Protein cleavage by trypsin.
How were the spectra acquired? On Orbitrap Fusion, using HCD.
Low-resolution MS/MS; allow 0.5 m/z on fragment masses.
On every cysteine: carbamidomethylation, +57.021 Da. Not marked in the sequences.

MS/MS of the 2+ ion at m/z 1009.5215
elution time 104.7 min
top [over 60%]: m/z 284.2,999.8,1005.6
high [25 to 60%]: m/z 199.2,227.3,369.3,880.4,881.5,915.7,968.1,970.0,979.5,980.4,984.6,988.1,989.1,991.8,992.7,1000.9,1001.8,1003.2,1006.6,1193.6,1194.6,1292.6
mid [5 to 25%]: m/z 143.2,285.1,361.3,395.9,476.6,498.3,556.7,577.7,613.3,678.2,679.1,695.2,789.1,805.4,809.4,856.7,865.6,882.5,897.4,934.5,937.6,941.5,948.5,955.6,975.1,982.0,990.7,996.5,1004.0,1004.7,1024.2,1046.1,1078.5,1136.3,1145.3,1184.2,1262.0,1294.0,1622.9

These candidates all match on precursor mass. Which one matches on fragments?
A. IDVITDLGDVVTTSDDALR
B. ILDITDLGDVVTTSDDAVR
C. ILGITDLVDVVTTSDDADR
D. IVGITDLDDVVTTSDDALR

C. Matched b and y ions per candidate: 1 for A, 2 for B, 12 for C and 0 for D.

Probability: 99%
Assigned peaks: 199.2 -> a2+ | 227.3 -> b2+ | 284.2 -> b3+ | 361.3 -> y3+ | 369.3 -> a4+ | 498.3 -> b5+ | 613.3 -> b6+ | 880.4 -> y8+ | 881.5 -> y8+ M+1 | 979.5 -> y9+ | 1078.5 -> y10+ | 1193.6 -> y11+ | 1194.6 -> y11+ M+1 | 1292.6 -> y12+